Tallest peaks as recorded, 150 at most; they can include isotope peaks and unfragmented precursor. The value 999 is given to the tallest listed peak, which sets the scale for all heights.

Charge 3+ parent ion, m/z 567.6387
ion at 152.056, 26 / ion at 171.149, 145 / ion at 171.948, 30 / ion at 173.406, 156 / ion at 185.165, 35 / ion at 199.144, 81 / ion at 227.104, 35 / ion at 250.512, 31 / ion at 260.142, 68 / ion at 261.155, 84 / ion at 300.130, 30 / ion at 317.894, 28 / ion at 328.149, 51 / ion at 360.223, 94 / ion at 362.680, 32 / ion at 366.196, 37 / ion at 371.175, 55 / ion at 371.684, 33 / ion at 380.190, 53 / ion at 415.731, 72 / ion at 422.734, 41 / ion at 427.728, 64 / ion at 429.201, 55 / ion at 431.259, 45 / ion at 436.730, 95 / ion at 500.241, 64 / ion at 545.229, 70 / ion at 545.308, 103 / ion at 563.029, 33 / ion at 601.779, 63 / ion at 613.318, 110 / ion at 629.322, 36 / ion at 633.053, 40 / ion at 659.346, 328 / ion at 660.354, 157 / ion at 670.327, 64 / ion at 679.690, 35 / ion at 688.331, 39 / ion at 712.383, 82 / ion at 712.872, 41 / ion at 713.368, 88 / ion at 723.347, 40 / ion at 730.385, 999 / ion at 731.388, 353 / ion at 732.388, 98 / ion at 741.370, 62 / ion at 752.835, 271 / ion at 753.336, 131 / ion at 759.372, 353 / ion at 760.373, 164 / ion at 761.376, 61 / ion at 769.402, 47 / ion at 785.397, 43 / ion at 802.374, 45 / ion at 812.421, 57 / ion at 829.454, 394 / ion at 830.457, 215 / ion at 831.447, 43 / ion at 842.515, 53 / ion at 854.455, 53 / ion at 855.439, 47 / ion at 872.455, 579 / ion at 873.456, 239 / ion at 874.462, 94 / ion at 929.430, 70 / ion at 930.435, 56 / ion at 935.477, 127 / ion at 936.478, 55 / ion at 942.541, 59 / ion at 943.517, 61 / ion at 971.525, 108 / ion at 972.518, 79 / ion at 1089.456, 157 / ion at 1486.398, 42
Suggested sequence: MKPETTALVANNAVNK [99%]
PTMs: none
Precursor mass error: +0.9 ppm
Bond coverage: 10 of 15
Protein match: Cyclic pyranopterin monophosphate synthase (moaC, A0A0D8FXC7)
Residues: 38-53
Protein's organism: Ferrimicrobium acidiphilum
Observed mass: 1699.894 Da
Specificity: one end was not made by the enzyme
Residues the ladder does not order: M1-K2, P3-T6, N15-K16
Peak annotations: 261.155 y2 +NK | 360.223 y3 +V | 431.259 y4 +A | 545.308 y5 +N | 659.346 y6 +N | 730.385 y7 +A | 829.454 y8 +V | 942.541 y9 +L | 260.142 b2 +MK | 688.331 b6 | 759.372 b7 +A | 380.190 b7^2 | 872.455 b8 +L | 436.730 b8^2 | 971.525 b9 +V | 713.368 y7-NH3 | 812.421 y8-NH3 | 712.383 y14-H2O^2 | 712.872 y14-NH3^2 | 670.327 b6-H2O | 741.370 b7-H2O | 854.455 b8-H2O | 855.439 b8-NH3 | 427.728 b8-H2O^2 | 227.104 int(PE) | 300.130 int(ANN) | 328.149 int(PET) | 429.201 int(PETT) | 613.318 int(PETTAL) | 660.354 y6 iso1 | 731.388 y7 iso1 | 732.388 y7 iso2 | 760.373 b7 iso1 | 761.376 b7 iso2 | 830.457 y8 iso1 | 873.456 b8 iso1 | 874.462 b8 iso2

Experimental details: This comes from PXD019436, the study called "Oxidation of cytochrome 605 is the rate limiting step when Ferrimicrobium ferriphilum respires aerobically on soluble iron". Derived from Ferrimicrobium acidiphilum DSM 19497. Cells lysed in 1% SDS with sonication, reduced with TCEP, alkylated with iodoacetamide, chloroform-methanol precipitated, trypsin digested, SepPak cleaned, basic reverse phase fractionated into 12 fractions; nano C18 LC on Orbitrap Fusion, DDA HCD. Peptides were generated by digestion with trypsin. Tandem mass spectra were obtained on Orbitrap Fusion by means of HCD fragmentation.